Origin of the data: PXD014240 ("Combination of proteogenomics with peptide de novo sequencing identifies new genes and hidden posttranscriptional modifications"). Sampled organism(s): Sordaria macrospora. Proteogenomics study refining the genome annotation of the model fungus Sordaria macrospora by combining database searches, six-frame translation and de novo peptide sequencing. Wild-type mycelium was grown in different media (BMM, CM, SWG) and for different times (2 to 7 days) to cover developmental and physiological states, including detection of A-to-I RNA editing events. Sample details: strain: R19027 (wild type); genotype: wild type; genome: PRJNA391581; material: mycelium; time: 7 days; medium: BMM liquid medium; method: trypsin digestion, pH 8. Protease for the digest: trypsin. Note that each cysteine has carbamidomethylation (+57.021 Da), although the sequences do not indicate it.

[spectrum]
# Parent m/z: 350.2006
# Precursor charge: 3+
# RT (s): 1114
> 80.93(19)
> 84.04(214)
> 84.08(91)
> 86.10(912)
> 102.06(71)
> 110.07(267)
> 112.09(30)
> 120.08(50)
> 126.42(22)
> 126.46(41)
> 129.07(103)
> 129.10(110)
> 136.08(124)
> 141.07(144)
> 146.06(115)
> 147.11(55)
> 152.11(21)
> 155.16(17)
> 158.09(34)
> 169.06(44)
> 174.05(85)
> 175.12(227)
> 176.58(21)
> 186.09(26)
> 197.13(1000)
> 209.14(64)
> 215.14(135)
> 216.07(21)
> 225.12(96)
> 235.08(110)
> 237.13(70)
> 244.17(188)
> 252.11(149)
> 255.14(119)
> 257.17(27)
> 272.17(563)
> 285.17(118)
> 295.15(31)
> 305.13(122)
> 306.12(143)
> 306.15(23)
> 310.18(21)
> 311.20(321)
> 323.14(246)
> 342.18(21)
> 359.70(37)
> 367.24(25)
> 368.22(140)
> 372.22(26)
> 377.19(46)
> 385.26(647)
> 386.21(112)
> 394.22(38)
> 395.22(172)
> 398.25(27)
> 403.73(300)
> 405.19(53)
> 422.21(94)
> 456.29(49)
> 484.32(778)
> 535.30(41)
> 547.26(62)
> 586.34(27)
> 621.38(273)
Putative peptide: ELANHVLPR - 0.99
PTMs: none
Peak annotations: 84.04: E-H2O immonium | 86.10: L/I immonium | 102.06: a(1) | 110.07: H immonium | 112.09: R-NH3 immonium | 158.09: y(1)-NH3 | 175.12: y(1) | 186.09: int(AN) | 209.14: int(HV-CO) | 215.14: a(2) | 225.12: b(2)-H2O | 237.13: int(HV) | 252.11: int(NH) | 255.14: y(2)-NH3 | 272.17: y(2) | 311.20: y(5)²⁺ | 323.14: int(ANH) | 359.70: y(6)-NH3²⁺ | 368.22: y(6)²⁺ | 385.26: y(3) | 395.22: y(7)-NH3²⁺ | 403.73: y(7)²⁺ | 422.21: int(ANHV) | 484.32: y(4) | 547.26: b(5)-H2O | 621.38: y(5)